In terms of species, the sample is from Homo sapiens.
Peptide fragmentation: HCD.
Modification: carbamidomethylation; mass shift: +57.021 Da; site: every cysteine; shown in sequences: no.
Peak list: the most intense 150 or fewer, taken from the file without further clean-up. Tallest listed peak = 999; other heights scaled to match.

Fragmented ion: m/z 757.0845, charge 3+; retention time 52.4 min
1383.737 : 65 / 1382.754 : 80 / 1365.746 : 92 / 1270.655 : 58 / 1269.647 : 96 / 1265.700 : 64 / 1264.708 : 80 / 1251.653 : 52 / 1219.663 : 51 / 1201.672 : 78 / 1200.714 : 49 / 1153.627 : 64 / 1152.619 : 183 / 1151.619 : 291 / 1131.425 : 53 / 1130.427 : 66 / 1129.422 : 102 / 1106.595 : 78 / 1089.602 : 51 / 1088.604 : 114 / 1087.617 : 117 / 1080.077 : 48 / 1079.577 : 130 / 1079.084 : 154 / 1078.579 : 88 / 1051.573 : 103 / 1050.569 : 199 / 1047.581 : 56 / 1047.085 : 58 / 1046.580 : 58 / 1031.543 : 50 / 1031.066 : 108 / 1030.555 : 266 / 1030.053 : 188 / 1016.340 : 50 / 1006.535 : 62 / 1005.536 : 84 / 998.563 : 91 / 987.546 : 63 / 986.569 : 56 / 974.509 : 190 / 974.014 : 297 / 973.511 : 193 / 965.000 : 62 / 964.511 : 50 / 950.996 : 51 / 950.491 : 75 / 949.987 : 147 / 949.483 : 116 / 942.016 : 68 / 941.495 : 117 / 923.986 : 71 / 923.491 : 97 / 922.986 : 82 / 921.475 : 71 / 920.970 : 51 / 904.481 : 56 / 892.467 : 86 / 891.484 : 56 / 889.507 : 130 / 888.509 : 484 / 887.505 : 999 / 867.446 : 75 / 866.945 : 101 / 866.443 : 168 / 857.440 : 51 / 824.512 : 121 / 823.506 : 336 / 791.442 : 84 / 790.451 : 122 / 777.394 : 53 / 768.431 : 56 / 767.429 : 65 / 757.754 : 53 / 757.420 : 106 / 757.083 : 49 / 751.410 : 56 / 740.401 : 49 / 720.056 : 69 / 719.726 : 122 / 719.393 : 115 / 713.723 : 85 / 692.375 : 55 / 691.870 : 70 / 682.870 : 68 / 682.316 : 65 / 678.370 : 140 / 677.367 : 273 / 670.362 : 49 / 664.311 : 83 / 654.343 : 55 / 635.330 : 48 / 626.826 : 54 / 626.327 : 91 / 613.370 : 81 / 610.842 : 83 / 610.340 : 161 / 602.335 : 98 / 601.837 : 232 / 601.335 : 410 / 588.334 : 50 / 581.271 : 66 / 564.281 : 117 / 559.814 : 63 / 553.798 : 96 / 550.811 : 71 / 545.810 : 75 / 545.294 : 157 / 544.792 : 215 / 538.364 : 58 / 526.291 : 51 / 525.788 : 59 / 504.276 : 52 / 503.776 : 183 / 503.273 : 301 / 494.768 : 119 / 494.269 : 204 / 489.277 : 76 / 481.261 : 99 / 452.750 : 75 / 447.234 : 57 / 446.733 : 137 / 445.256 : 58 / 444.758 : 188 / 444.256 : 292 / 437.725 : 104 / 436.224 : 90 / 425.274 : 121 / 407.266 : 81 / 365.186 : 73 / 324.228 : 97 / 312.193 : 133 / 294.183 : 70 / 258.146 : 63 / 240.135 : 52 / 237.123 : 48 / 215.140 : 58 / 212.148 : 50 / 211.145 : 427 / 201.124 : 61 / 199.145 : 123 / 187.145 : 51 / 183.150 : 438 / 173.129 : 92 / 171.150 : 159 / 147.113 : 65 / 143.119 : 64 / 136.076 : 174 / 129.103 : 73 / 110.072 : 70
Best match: IPLTLGGDHTITYPILQAM[Oxidation]AK - very high
Mods: oxidation on M19
Molecular formula: C103H169N25O30S
Precursor mass error: +5.7 ppm
Matched intensity: 74%
Cleavages seen: 17 of 20
Taxon: Homo sapiens
Residues the ladder does not order: G6-D8, M19-A20
Peak identities: 110.072 = imm(H) | 129.103 = y1-H2O | 136.076 = imm(Y) | 147.113 = y1 | 183.150 = a2 | 187.145 = internal LT-CO | 201.124 = y2-NH3 | 211.145 = b2 | 212.148 = b2 isotope | 215.140 = internal LT | 294.183 = internal PLT-H2O | 312.193 = internal PLT | 324.228 = b3 | 365.186 = y3 | 407.266 = b4-H2O | 425.274 = b4 | 436.224 = y4 | 444.256 = y8++ | 444.758 = y8++ isotope | 445.256 = y8++ 2nd isotope | 452.750 = b9++ | 494.269 = b10-H2O++ | 494.768 = b10-H2O++ isotope | 503.273 = b10++ | 503.776 = b10++ isotope | 504.276 = b10++ 2nd isotope | 525.788 = y9++ | 526.291 = y9++ isotope | 538.364 = b5 | 550.811 = b11-H2O++ | 559.814 = b11++ | 564.281 = y5 | 601.335 = b12-H2O++ | 601.837 = b12-H2O++ isotope | 602.335 = b12-H2O++ 2nd isotope | 610.340 = b12++ | 610.842 = b12++ isotope | 613.370 = y6-CH4SO | 670.362 = internal PILQAM[Oxidation] | 677.367 = y6 | 678.370 = y6 isotope | 682.870 = b13-H2O++ | 691.870 = b13++ | 692.375 = b13++ isotope | 719.393 = y20+++ | 719.726 = y20+++ isotope | 720.056 = y20+++ 2nd isotope | 740.401 = b14++ | 751.410 = precursor-NH3+++ | 757.083 = precursor+++ | 757.420 = precursor+++ isotope | 757.754 = precursor+++ 2nd isotope | 767.429 = b8 | 768.431 = b8 isotope | 790.451 = y7 | 823.506 = y8-CH4SO | 824.512 = y8-CH4SO isotope | 857.440 = y16-H2O++ | 866.443 = y16++ | 866.945 = y16++ isotope | 867.446 = y16++ 2nd isotope | 887.505 = y8 | 888.509 = y8 isotope | 889.507 = y8 2nd isotope | 904.481 = b9 | 922.986 = y17++ | 923.491 = y17++ isotope | 923.986 = y17++ 2nd isotope | 964.511 = y18-H2O++ | 965.000 = y18-NH3++ | 973.511 = y18++ | 974.014 = y18++ isotope | 974.509 = y18++ 2nd isotope | 986.569 = y9-CH4SO | 1005.536 = b10 | 1006.535 = b10 isotope | 1030.053 = y19++ | 1030.555 = y19++ isotope | 1046.580 = y20-CH4SO++ | 1047.085 = y20-CH4SO++ isotope | 1047.581 = y20-CH4SO++ 2nd isotope | 1050.569 = y9 | 1051.573 = y9 isotope | 1078.579 = y20++ | 1079.084 = y20++ isotope | 1079.577 = y20++ 2nd isotope | 1080.077 = y20++ 3rd isotope | 1087.617 = y10-CH4SO | 1151.619 = y10 | 1152.619 = y10 isotope | 1153.627 = y10 2nd isotope | 1201.672 = b12-H2O | 1219.663 = b12 | 1264.708 = y11 | 1365.746 = y12